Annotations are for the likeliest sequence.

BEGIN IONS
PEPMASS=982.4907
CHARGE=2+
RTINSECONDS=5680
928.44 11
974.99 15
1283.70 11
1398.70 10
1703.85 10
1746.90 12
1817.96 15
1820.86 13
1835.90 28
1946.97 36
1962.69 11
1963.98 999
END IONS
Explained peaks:
- y7, 928.44
- y11, 1398.70
- b14, 1703.85
- precursor, 1963.98
Ranking:
  FASFIDKVQFLEQQNK with a sodium ion in place of a proton (+21.982 Da); the site is not settled 40%
Precursor neutral mass: 1962.967 Da

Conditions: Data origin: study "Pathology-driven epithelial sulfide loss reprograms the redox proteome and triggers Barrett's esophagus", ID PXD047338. The sample derives from Homo sapiens. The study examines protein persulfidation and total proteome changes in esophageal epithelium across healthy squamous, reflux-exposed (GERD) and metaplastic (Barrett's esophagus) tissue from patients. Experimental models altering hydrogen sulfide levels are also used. Conditions of this sample: material: esophageal biopsy. Digested with trypsin. Note that the instrument was timsTOF Pro 2.